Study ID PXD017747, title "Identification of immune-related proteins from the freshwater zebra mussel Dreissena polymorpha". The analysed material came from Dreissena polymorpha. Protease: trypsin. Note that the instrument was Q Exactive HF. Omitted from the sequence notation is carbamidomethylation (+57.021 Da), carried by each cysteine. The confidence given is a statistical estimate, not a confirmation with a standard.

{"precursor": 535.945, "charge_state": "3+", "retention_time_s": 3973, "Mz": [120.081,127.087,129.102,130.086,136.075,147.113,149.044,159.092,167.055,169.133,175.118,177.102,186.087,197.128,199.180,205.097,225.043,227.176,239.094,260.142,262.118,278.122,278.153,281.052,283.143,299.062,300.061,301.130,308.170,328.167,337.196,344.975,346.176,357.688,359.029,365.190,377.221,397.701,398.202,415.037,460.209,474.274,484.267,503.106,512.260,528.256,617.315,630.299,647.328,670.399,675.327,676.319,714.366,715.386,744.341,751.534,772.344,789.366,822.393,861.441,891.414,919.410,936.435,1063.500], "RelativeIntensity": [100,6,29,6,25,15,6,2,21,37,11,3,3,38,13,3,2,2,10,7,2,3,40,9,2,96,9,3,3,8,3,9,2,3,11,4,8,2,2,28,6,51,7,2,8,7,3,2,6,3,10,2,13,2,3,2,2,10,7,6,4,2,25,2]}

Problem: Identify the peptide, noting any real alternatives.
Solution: FGGLHYFNPVPVMK
Conf.: 0.99

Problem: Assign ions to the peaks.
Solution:
* 120.081 = immonium F
* 129.102 = y1-18
* 130.086 = y1-17
* 136.075 = immonium Y
* 147.113 = y1
* 169.133 = PV-28 internal
* 177.102 = a2
* 197.128 = PV internal
* 205.097 = b2
* 260.142 = y2-18
* 262.118 = b3
* 278.153 = y2
* 301.130 = HY internal
* 308.170 = GLH internal
* 328.167 = PVM internal
* 365.190 = GGLH internal
* 377.221 = y3
* 460.209 = b8-17^2
* 474.274 = y4
* 484.267 = a5
* 512.260 = b5
* 647.328 = a6
* 670.399 = y6
* 675.327 = b6
* 822.393 = b7
* 919.410 = b8-17
* 936.435 = b8

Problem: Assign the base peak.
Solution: The peak at m/z 120.081 is assigned to immonium F, which represents the immonium ion of phenylalanine.

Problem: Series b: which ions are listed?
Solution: b2, b3, b5, b6, b7 and b8.